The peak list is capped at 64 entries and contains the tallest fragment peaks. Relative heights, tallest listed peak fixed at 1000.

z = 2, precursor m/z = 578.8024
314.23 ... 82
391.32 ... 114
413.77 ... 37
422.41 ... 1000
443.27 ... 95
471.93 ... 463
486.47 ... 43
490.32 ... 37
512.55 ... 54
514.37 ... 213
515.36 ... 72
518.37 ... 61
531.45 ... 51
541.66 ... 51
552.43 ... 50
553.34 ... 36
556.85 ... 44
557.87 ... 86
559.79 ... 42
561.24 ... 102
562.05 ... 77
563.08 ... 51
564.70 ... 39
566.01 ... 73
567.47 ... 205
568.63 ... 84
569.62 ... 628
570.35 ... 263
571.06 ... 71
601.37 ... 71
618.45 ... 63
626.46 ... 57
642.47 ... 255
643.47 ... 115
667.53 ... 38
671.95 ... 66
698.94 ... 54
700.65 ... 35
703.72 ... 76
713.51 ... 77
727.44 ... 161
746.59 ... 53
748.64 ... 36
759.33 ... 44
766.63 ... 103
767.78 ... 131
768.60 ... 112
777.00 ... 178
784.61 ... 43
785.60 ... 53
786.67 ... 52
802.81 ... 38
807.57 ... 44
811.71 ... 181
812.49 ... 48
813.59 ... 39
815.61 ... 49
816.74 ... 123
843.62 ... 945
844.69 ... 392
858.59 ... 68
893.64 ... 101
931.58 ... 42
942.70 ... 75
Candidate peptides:
1) VDVPQQVSER | 0.99
Modifications: none | Elemental formula: C48H81N15O18 | Calculated monoisotopic mass: 1155.5884 Da | Precursor mass error: +1.6 ppm
Assignments:
314.23 b3
391.32 y3
422.41 y7^2+
471.93 y8^2+
490.32 y4
569.62 precursor-H2O^2+
618.45 y5
667.53 b6
746.59 y6
748.64 b7-H2O
766.63 b7
843.62 y7
844.69 y7 isotope
942.70 y8

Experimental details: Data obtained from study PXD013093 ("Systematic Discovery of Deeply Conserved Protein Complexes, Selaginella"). The biological material was derived from Selaginella moellendorffii. Digestion enzyme: trypsin. MS/MS acquired on Orbitrap Fusion Lumos. Fragment masses are of low resolution, good to about 0.5 m/z.